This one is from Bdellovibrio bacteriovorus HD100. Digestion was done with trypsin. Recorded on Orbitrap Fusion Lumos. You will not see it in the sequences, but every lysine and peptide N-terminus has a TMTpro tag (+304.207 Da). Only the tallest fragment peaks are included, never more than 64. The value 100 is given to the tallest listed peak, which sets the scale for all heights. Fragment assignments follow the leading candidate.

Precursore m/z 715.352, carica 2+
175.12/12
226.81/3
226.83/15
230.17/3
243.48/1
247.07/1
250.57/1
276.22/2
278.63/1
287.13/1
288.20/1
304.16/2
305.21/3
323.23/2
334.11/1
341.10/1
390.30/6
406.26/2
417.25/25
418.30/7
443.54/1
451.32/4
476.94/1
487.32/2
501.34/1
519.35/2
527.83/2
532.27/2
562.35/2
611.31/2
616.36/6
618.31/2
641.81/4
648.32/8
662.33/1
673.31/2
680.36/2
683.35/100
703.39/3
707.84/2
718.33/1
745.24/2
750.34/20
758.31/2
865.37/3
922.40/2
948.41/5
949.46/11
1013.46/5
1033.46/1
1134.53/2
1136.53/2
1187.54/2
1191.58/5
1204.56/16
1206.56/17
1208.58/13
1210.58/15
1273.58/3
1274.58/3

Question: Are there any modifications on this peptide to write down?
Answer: Yes. Reportable: oxidation on M2.

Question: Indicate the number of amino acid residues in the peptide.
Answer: 9 residues.

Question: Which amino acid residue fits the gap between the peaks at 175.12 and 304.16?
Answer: The match is glutamate (E): gap 129.04, residue mass 129.04.

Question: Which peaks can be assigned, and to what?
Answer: 175.12: y1, 304.16: y2, 417.25: y3, 532.27: y4, 750.34: y6, 865.37: y7, 418.30: b1, 680.36: b3, 1013.46: b6, 287.13: y2-17, 948.41: y8-64, 501.34: b2-64, 616.36: b3-64, 703.39: b4-64, 949.46: b6-64, 390.30: a1, 683.35: precursor-64^2, 334.11: internal-DSM, 305.21: intact tag

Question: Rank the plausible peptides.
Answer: LM(ox)DSMDLER
Probability: 99%

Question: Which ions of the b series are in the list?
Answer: b1, b3 and b6.